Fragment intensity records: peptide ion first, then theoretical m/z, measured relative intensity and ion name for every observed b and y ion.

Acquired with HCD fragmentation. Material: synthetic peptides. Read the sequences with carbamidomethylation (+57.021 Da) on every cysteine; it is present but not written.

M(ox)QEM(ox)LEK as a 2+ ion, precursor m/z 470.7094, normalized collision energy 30
m/z 147.113; ab 100; id y_1
m/z 276.101; ab 20; id b_2
m/z 276.155; ab 27; id y_2
m/z 389.239; ab 24; id y_3
m/z 536.275; ab 28; id y_4
m/z 665.317; ab 81; id y_5

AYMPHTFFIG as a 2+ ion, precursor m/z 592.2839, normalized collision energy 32
m/z 189.123; ab 50; id y_2
m/z 235.108; ab 61; id b_2
m/z 366.148; ab 14; id b_3
m/z 818.420; ab 20; id y_7
m/z 848.376; ab 45; id b_7
m/z 949.460; ab 23; id y_8
m/z 995.444; ab 100; id b_8

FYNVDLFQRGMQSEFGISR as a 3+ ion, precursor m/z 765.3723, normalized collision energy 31
m/z 175.119; ab 7; id y_1
m/z 262.151; ab 2; id y_2
m/z 311.139; ab 28; id b_2
m/z 425.182; ab 21; id b_3
m/z 432.257; ab 4; id y_4
m/z 524.250; ab 3; id b_4
m/z 579.325; ab 10; id y_5
m/z 634.314; ab 7; id y_11 2+
m/z 639.277; ab 2; id b_5
m/z 698.344; ab 12; id y_12 2+
m/z 708.367; ab 4; id y_6
m/z 752.361; ab 2; id b_6
m/z 771.878; ab 32; id y_13 2+
m/z 795.400; ab 7; id y_7
m/z 828.420; ab 49; id y_14 2+
m/z 885.933; ab 88; id y_15 2+
m/z 923.458; ab 4; id y_8
m/z 935.467; ab 37; id y_16 2+
m/z 992.489; ab 100; id y_17 2+
m/z 1027.488; ab 1; id b_8
m/z 1054.499; ab 1; id y_9
m/z 1074.021; ab 15; id y_18 2+
m/z 1111.520; ab 6; id y_10

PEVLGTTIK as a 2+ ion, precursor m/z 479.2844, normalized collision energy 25
m/z 147.113; ab 16; id y_1
m/z 227.103; ab 100; id b_2
m/z 260.197; ab 4; id y_2
m/z 316.703; ab 1; id y_6 2+
m/z 326.171; ab 44; id b_3
m/z 361.245; ab 4; id y_3
m/z 366.237; ab 1; id y_7 2+
m/z 430.758; ab 1; id y_8 2+
m/z 439.255; ab 12; id b_4
m/z 462.292; ab 3; id y_4
m/z 496.277; ab 1; id b_5
m/z 519.314; ab 37; id y_5
m/z 597.324; ab 1; id b_6
m/z 632.398; ab 41; id y_6
m/z 698.372; ab 4; id b_7
m/z 731.466; ab 79; id y_7
m/z 811.456; ab 1; id b_8
m/z 860.509; ab 33; id y_8

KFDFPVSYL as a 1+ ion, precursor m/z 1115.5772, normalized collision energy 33
m/z 132.102; ab 3; id y_1
m/z 276.171; ab 14; id b_2
m/z 295.165; ab 14; id y_2
m/z 382.197; ab 19; id y_3
m/z 391.198; ab 42; id b_3
m/z 538.266; ab 84; id b_4
m/z 578.318; ab 100; id y_5
m/z 635.319; ab 21; id b_5
m/z 725.387; ab 22; id y_6
m/z 734.387; ab 45; id b_6
m/z 821.419; ab 27; id b_7
m/z 984.483; ab 24; id b_8

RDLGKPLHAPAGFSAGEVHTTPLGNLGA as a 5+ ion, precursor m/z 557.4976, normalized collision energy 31
m/z 147.076; ab 51; id y_2
m/z 260.160; ab 11; id y_3
m/z 272.135; ab 5; id b_2
m/z 362.545; ab 1; id b_10 3+
m/z 385.219; ab 1; id b_3
m/z 386.224; ab 2; id b_11 3+
m/z 405.232; ab 3; id b_12 3+
m/z 442.241; ab 4; id b_4
m/z 454.254; ab 4; id b_13 3+
m/z 459.269; ab 27; id b_8 2+
m/z 483.265; ab 13; id b_14 3+
m/z 494.788; ab 100; id b_9 2+
m/z 506.944; ab 2; id b_15 3+
m/z 543.314; ab 5; id b_10 2+
m/z 544.309; ab 2; id y_6
m/z 568.965; ab 3; id b_17 3+
m/z 570.336; ab 9; id b_5
m/z 578.833; ab 16; id b_11 2+
m/z 607.344; ab 61; id b_12 2+
m/z 633.328; ab 1; id y_13 2+
m/z 641.362; ab 3; id y_7
m/z 647.674; ab 16; id b_19 3+
m/z 667.389; ab 6; id b_6
m/z 680.878; ab 48; id b_13 2+
m/z 712.362; ab 2; id y_15 2+
m/z 715.040; ab 62; id b_21 3+
m/z 724.394; ab 26; id b_14 2+
m/z 738.715; ab 2; id y_23 3+
m/z 747.391; ab 5; id b_22 3+
m/z 759.912; ab 7; id b_15 2+
m/z 785.085; ab 13; id b_23 3+
m/z 788.423; ab 7; id b_16 2+
m/z 804.092; ab 44; id b_24 3+
m/z 842.107; ab 15; id b_25 3+
m/z 843.457; ab 3; id y_9
m/z 852.944; ab 14; id b_17 2+
m/z 902.479; ab 15; id b_18 2+
m/z 917.532; ab 5; id b_8
m/z 971.008; ab 5; id b_19 2+
m/z 988.569; ab 13; id b_9
m/z 1021.532; ab 4; id b_20 2+
m/z 1072.056; ab 4; id b_21 2+
m/z 1423.718; ab 5; id y_15

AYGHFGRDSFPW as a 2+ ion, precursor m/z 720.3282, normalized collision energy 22
m/z 205.097; ab 4; id y_1
m/z 235.108; ab 2; id b_2
m/z 292.129; ab 2; id b_3
m/z 302.150; ab 100; id y_2
m/z 429.188; ab 7; id b_4
m/z 449.218; ab 4; id y_3
m/z 496.223; ab 2; id b_9 2+
m/z 569.757; ab 17; id b_10 2+
m/z 574.767; ab 9; id y_9 2+
m/z 576.257; ab 8; id b_5
m/z 603.278; ab 20; id y_10 2+
m/z 618.283; ab 24; id b_11 2+
m/z 684.810; ab 5; id y_11 2+
m/z 789.379; ab 5; id b_7
m/z 864.400; ab 12; id y_7
m/z 904.406; ab 7; id b_8
m/z 991.438; ab 4; id b_9
m/z 1011.468; ab 16; id y_8
m/z 1138.506; ab 89; id b_10
m/z 1148.527; ab 2; id y_9
m/z 1205.549; ab 3; id y_10

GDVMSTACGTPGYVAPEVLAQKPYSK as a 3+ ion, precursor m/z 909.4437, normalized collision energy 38
m/z 147.113; ab 9; id y_1
m/z 173.056; ab 10; id b_2
m/z 199.108; ab 19; id y_3 2+
m/z 234.145; ab 28; id y_2
m/z 272.124; ab 77; id b_3
m/z 397.208; ab 28; id y_3
m/z 403.165; ab 6; id b_4
m/z 490.197; ab 5; id b_5
m/z 494.261; ab 100; id y_4
m/z 517.306; ab 3; id y_9 2+
m/z 591.244; ab 4; id b_6
m/z 622.356; ab 37; id y_5
m/z 630.353; ab 5; id y_11 2+
m/z 662.281; ab 3; id b_7
m/z 665.872; ab 4; id y_12 2+
m/z 750.414; ab 12; id y_6
m/z 821.452; ab 25; id y_7
m/z 825.448; ab 2; id y_15 2+
m/z 934.536; ab 19; id y_8
m/z 1033.604; ab 7; id y_9
m/z 1162.647; ab 5; id y_10
m/z 1259.699; ab 43; id y_11
m/z 1330.737; ab 19; id y_12
m/z 1429.805; ab 5; id y_13
m/z 1649.890; ab 2; id y_15
m/z 1746.943; ab 4; id y_16

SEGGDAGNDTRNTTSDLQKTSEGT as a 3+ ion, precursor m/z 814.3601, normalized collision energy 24
m/z 177.087; ab 6; id y_2
m/z 217.082; ab 45; id b_2
m/z 274.103; ab 12; id b_3
m/z 331.125; ab 6; id b_4
m/z 446.152; ab 9; id b_5
m/z 517.189; ab 4; id b_6
m/z 622.304; ab 13; id y_6
m/z 638.263; ab 5; id b_13 2+
m/z 750.363; ab 9; id y_7
m/z 819.900; ab 10; id y_15 2+
m/z 846.359; ab 5; id b_17 2+
m/z 877.414; ab 10; id y_16 2+
m/z 934.435; ab 12; id y_17 2+
m/z 962.946; ab 41; id y_18 2+
m/z 978.474; ab 6; id y_9
m/z 998.464; ab 37; id y_19 2+
m/z 1055.978; ab 14; id y_20 2+
m/z 1065.506; ab 10; id y_10
m/z 1084.489; ab 14; id y_21 2+
m/z 1112.999; ab 100; id y_22 2+
m/z 1161.507; ab 6; id b_23 2+
m/z 1166.554; ab 8; id y_11

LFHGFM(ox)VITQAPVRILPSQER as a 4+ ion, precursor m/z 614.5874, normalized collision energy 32
m/z 175.119; ab 6; id y_1
m/z 261.160; ab 2; id b_2
m/z 308.656; ab 1; id y_5 2+
m/z 375.176; ab 10; id b_6 2+
m/z 398.219; ab 3; id b_3
m/z 424.710; ab 6; id b_7 2+
m/z 455.240; ab 2; id b_4
m/z 481.252; ab 5; id b_8 2+
m/z 597.851; ab 27; id y_10 2+
m/z 602.309; ab 4; id b_5
m/z 616.305; ab 9; id y_5
m/z 633.370; ab 21; id y_11 2+
m/z 697.399; ab 28; id y_12 2+
m/z 729.384; ab 2; id b_13 2+
m/z 729.389; ab 2; id y_6
m/z 732.397; ab 3; id y_19 3+
m/z 747.923; ab 100; id y_13 2+
m/z 804.465; ab 16; id y_14 2+
m/z 842.473; ab 2; id y_7
m/z 848.412; ab 21; id b_7
m/z 853.999; ab 5; id y_15 2+
m/z 961.496; ab 3; id b_8
m/z 1029.562; ab 2; id y_18 2+

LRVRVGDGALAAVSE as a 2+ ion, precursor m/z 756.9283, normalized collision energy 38
m/z 148.060; ab 11; id y_1
m/z 235.092; ab 17; id y_2
m/z 270.192; ab 2; id b_2
m/z 334.161; ab 2; id y_3
m/z 398.743; ab 100; id b_7 2+
m/z 427.254; ab 3; id b_8 2+
m/z 462.772; ab 5; id b_9 2+
m/z 519.314; ab 15; id b_10 2+
m/z 525.362; ab 2; id b_4
m/z 554.833; ab 34; id b_11 2+
m/z 590.352; ab 34; id b_12 2+
m/z 639.886; ab 7; id b_13 2+
m/z 681.452; ab 3; id b_6
m/z 683.402; ab 3; id b_14 2+
m/z 717.378; ab 1; id y_8
m/z 796.479; ab 11; id b_7
m/z 853.500; ab 1; id b_8
m/z 1037.621; ab 1; id b_10
m/z 1179.696; ab 1; id b_12
m/z 1243.664; ab 2; id y_13

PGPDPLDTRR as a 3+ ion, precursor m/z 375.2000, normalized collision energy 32
m/z 155.081; ab 11; id b_2
m/z 175.119; ab 20; id y_1
m/z 216.638; ab 27; id y_3 2+
m/z 252.134; ab 1; id b_3
m/z 274.151; ab 2; id y_4 2+
m/z 330.693; ab 3; id y_5 2+
m/z 367.161; ab 6; id b_4
m/z 379.219; ab 100; id y_6 2+
m/z 432.268; ab 5; id y_3
m/z 436.733; ab 3; id y_7 2+
m/z 464.214; ab 1; id b_5
m/z 485.259; ab 5; id y_8 2+
m/z 513.770; ab 14; id y_9 2+
m/z 547.295; ab 4; id y_4
m/z 660.379; ab 2; id y_5
m/z 757.432; ab 3; id y_6
m/z 872.458; ab 1; id y_7